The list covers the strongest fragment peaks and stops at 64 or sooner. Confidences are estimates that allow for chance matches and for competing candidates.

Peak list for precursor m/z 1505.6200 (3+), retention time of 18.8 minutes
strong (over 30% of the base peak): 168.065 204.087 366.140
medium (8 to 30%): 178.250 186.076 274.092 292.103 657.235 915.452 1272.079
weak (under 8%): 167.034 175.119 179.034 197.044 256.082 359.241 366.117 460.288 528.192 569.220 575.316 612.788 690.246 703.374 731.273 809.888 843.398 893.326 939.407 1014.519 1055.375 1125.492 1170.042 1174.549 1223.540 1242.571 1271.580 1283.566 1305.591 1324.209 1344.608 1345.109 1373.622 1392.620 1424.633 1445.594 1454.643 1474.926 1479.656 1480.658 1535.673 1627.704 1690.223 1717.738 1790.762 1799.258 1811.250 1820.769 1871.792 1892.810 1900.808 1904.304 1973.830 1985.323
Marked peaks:
175.12: y1+ +R
359.24: y3+ +AI
460.29: y4+ +T
575.32: y5+ +D
703.37: y6+ +Q
915.45: y8+ +PD
1014.52: y9+ +V
1174.55: y10+ +C[Carbamidomethyl]
1305.59: y11+ +M
1392.62: y12+ +S
1479.66: y13+ +S
1424.63: b13+
843.40: b8-NH3+
168.07: HexNAc-2H2O
186.08: HexNAc-H2O
204.09: HexNAc
366.14: HexHexNAc
528.19: Hex2HexNAc
1170.04: Y0++
1271.58: Y1++
1344.61: Y1+Fuc++
1272.08: Y1++ isotope
1345.11: Y1+Fuc++ isotope
1480.66: y13+ isotope
Putative peptide: GLTFQQNASSMC[Carbamidomethyl]VPDQDTAIR plus an N-glycan near 2175 Da; its composition is open, taking the precursor as the M+1 isotope peak, probability 90%
Observed mass: 4513.838 Da

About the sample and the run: Organism(s): Homo sapiens. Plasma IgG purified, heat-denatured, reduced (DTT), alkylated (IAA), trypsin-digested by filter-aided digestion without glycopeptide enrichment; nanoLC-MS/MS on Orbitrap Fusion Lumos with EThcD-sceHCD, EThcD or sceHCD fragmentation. Conditions of this sample: material: blood plasma IgG; clinical group: healthy control. The proteins were cleaved with trypsin. Fragmentation by HCD; spectra measured on Orbitrap Fusion Lumos.